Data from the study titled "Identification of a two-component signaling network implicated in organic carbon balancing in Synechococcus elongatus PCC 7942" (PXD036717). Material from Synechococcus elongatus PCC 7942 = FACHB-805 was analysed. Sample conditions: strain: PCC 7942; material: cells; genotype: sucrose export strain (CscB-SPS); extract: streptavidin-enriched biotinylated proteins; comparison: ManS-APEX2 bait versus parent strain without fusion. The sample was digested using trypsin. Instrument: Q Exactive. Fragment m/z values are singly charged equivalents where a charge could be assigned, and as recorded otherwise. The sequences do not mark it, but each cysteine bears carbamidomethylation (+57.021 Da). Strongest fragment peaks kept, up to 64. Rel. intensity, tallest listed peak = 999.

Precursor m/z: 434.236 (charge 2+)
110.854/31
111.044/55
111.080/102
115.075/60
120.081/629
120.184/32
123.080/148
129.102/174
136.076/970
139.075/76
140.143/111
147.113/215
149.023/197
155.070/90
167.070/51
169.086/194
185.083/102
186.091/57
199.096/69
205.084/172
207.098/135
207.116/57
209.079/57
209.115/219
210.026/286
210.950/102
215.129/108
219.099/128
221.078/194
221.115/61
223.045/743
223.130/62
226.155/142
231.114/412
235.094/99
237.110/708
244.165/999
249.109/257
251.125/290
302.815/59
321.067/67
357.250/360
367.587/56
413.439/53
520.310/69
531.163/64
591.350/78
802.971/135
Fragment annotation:
  147.113 y1 +K
  244.165 y2 +P
  357.250 y3 +L
  520.310 y4 +Y
  591.350 y5 +A
  129.102 y1-H2O
  226.155 y2-H2O
  120.081 immonium F
  136.076 immonium Y
Call: EFAYLPK
P(correct): 0.99
PTMs: none
Theoretical neutral mass: 866.4538 Da
Bond coverage: 5 of 6
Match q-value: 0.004
Precursor neutral mass: 866.457 Da
Residues the ladder does not order: E1-F2